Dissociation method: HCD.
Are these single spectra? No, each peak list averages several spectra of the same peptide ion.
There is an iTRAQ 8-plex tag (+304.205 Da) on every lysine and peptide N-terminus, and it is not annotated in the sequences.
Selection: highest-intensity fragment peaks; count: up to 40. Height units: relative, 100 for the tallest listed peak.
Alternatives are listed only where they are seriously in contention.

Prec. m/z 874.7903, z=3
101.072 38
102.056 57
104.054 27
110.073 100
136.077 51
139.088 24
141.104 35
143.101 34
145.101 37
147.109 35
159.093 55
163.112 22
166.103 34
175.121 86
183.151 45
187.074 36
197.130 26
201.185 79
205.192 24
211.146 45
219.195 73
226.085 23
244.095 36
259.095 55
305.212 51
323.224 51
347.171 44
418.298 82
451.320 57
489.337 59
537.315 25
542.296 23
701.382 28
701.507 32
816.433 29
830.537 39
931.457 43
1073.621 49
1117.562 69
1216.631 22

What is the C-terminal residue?
Residue: arginine (R).

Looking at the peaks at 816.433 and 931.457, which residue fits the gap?
That is a gap of 115.024, so it matches aspartate (D) (residue mass 115.027).

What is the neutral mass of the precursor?
2621.349 Da, i.e. (m/z − 1.00728) × 3.

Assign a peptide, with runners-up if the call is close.
IAVIENEFGEVSVDDQLIGDR
Confidence: very strong

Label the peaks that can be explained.
y_1 = 175.121, y_3 = 347.171, y_7 = 816.433, y_8 = 931.457, y_10 = 1117.562, y_11 = 1216.631, b_1 = 418.298, b_2 = 489.337, b_4 = 701.507, b_5 = 830.537, b_7 = 1073.621, imm Q = 101.072, imm E = 102.056, cleaved tag = 305.212

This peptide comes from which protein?
Zinc chaperone YjiA (yjiA, P24203), residues 33 to 53.

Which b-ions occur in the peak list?
b1, b2, b4, b5 and b7.